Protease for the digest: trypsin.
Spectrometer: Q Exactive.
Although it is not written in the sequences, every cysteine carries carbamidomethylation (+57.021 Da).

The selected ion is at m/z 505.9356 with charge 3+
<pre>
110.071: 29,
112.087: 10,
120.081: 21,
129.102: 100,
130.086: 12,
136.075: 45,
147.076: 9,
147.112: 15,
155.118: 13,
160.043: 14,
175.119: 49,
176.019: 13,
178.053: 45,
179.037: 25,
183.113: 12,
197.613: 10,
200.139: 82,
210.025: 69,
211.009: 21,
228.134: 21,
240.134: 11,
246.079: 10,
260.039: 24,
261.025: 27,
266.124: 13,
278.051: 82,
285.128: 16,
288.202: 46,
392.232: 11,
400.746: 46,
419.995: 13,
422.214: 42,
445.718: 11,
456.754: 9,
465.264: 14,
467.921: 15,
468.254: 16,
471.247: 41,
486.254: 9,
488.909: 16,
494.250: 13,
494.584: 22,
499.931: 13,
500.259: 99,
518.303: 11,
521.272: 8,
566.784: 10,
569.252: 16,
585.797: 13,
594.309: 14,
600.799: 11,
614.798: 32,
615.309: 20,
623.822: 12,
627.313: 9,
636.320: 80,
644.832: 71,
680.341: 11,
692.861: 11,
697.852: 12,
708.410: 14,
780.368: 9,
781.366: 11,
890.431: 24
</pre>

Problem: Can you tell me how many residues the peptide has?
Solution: Residue count: 12.

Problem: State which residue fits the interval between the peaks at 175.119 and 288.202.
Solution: The two peaks differ by 113.083; this matches leucine or isoleucine (L/I), residue mass 113.084.

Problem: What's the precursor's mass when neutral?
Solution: 1514.785 Da; that is (m/z − 1.00728) times 3.

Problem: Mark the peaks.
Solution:
y1 +R: 175.119
y2 +L: 288.202
y6++: 400.746
y7++ +E: 465.264
y9++ +EE: 594.309
y10++ +T: 644.832
y11+++ +L: 467.921
b2 +NL: 228.134
b10++: 614.798
y6-NH3++: 392.232
y7-NH3++: 456.754
y8-NH3++: 521.272
y9-NH3++: 585.797
y10-NH3++: 636.320
y11-NH3++: 692.861
b5-H2O: 569.252
a2: 200.139
p-H2O+++: 499.931
p-NH3+++: 500.259
Imm-R-NH3: 112.087
y11+++ M+1: 468.254

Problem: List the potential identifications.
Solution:
  NLTEEERRAELR: near certain